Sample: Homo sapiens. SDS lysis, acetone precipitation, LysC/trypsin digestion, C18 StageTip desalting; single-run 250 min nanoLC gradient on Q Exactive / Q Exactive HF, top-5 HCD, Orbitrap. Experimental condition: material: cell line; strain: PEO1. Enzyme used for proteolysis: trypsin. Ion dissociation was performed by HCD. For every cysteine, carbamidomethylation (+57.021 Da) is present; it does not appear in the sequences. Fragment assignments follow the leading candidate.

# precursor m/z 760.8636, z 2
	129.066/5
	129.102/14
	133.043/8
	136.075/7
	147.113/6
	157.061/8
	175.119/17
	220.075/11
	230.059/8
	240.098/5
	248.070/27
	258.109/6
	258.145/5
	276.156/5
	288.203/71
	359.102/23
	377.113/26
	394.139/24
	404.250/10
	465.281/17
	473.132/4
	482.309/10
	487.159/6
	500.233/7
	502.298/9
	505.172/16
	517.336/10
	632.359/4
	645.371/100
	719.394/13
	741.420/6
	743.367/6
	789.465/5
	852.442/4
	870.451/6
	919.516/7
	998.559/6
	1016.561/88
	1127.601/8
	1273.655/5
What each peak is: 147.11 [y1 +K], 276.16 [y2 +E], 404.25 [y3 +K], 517.34 [y4 +I], 632.36 [y5 +D], 719.39 [y6 +S], 919.52 [y8 +SI], 1016.56 [y9 +P], 1273.66 [y11 +EQ], 248.07 [b2 +CS], 377.11 [b3 +E], 505.17 [b4 +Q], 129.10 [y1-H2O], 258.15 [y2-H2O], 998.56 [y9-H2O], 1127.60 [y10-NH3], 230.06 [b2-H2O], 359.10 [b3-H2O], 487.16 [b4-H2O], 133.04 [a1], 220.08 [a2], 240.10 [internal-EQ-H2O], 258.11 [internal-EQ], 500.23 [internal-PSISD]
Best candidate: CSEQPSISDIKEK (99%)
Molecular formula: C62H105N17O25S
Monoisotopic mass: 1519.7188 Da
Matched intensity: 52%
Bond coverage: 10 of 12
Neutral mass: 1519.713 Da
Residues whose order the peaks leave open: C1-S2, S6-I7